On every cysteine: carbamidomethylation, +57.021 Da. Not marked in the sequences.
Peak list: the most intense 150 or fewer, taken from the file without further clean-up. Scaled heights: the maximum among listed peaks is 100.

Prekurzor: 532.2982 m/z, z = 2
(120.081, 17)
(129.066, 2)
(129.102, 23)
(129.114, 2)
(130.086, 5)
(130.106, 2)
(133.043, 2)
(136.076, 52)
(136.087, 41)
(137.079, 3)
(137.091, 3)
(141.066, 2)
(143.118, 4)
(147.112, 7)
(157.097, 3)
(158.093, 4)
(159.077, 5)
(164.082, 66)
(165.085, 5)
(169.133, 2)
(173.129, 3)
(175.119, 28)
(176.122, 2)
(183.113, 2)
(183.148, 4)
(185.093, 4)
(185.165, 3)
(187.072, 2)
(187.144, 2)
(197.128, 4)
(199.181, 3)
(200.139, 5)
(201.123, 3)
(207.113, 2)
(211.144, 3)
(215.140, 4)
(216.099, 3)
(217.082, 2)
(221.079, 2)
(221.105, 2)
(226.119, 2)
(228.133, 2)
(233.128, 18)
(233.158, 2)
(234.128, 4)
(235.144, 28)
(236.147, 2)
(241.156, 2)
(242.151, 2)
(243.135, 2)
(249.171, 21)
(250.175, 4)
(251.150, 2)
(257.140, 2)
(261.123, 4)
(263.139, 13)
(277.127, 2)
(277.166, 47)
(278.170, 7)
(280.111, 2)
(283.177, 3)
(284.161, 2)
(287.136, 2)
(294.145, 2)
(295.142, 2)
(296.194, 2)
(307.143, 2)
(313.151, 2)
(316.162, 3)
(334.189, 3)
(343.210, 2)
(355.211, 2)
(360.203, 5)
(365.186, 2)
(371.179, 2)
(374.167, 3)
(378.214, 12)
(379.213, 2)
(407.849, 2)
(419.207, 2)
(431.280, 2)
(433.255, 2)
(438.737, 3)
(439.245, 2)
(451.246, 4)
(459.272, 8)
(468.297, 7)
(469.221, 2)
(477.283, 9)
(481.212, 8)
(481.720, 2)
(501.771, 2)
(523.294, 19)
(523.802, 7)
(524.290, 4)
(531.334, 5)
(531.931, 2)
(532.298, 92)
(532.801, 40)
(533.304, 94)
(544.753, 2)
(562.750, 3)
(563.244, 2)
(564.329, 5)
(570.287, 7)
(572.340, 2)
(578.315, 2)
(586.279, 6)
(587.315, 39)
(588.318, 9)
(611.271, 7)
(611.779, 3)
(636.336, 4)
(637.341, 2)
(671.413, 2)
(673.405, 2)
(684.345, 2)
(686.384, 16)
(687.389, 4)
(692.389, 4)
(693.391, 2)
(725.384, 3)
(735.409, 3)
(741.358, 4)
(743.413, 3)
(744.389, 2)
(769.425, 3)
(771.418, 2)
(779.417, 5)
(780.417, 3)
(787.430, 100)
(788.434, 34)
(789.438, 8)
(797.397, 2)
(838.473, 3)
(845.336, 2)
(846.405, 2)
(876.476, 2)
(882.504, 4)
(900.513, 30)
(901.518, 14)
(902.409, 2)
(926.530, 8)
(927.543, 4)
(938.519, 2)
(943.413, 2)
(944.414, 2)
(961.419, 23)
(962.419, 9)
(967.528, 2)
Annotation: {"175.119": "y1", "587.315": "y5", "686.384": "y6", "787.430": "y7", "900.513": "y8", "164.082": "b1", "277.166": "b2", "378.214": "b3", "477.283": "b4", "673.405": "b6", "158.093": "y1-NH3", "287.136": "y2-NH3", "374.167": "y3-NH3", "570.287": "y5-NH3", "769.425": "y7-H2O", "882.504": "y8-H2O", "360.203": "b3-H2O", "459.272": "b4-H2O", "136.087": "a1", "249.171": "a2", "523.294": "p-H2O^2+", "532.298": "p^2+", "169.133": "internal-VP-CO", "173.129": "internal-TV-CO", "183.113": "internal-TV-H2O", "187.144": "internal-LT-CO", "197.128": "internal-VP", "201.123": "internal-TV", "215.140": "internal-LT", "217.082": "internal-SE", "284.161": "internal-PVS", "296.194": "internal-VPV", "129.114": "R immonium", "137.091": "a1 isotope", "165.085": "b1 isotope", "176.122": "y1 isotope", "250.175": "a2 isotope", "278.170": "b2 isotope", "532.801": "p^2+ isotope", "588.318": "y5 isotope", "687.389": "y6 isotope", "788.434": "y7 isotope", "789.438": "y7 2nd isotope", "901.518": "y8 isotope"}
Shortlist:
* (+26.02)-HLTVPVSER 85%
Calculated mass: 1062.5822 Da
Precursor mass error: -0.3 ppm
Share of listed intensity explained: 56%
Backbone bonds with an ion: 6 of 8
Neutral mass: 1062.582 Da

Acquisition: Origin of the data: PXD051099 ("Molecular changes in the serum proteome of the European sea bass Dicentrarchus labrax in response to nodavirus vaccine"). Origin (species): Dicentrarchus labrax. Experimental condition: material: blood serum. Protease used: trypsin. Acquired on Orbitrap Exploris 480.